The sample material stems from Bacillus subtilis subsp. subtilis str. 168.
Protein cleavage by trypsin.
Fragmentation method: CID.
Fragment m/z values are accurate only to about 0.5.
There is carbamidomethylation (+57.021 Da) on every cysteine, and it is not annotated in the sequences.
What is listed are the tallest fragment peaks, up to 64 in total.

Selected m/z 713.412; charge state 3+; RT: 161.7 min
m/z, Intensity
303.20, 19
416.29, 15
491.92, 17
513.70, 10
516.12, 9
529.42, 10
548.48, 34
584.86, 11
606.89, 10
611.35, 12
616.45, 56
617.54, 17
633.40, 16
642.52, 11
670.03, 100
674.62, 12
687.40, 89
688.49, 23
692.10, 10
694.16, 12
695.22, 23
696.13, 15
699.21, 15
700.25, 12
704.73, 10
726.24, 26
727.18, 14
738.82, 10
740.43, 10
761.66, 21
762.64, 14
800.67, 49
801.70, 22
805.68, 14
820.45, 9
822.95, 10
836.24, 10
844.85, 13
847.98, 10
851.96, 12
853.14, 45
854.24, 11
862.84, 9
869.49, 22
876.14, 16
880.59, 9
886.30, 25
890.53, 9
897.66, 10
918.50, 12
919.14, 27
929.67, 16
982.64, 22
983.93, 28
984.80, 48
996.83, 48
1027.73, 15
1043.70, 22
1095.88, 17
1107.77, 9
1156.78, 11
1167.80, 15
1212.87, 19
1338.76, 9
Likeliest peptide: (carb)-KPVPFQELLNEIASLLGVK (more likely than not); alternatively K(carb)PVPFQELLNEIASLLGVK (less likely)
Peak identities (best match):
- y3+, 303.20
- y4+, 416.29
- y5+, 529.42
- y6+, 616.45
- y7+, 687.40
- y8+, 800.67
- y9+, 929.67
- y10+, 1043.70
- y11+, 1156.78
- y16++, 886.30
- b6+, 740.43
- b7+, 869.49
- b8+, 982.64
- b8++, 491.92
- b9++, 548.48
- b11+, 1338.76
- b11++, 670.03
- b14++, 805.68
- b16++, 918.50
- b18++, 996.83
- b15-H2O++, 853.14
- y6+ 13C, 617.54
- y7+ 13C, 688.49
- y8+ 13C, 801.70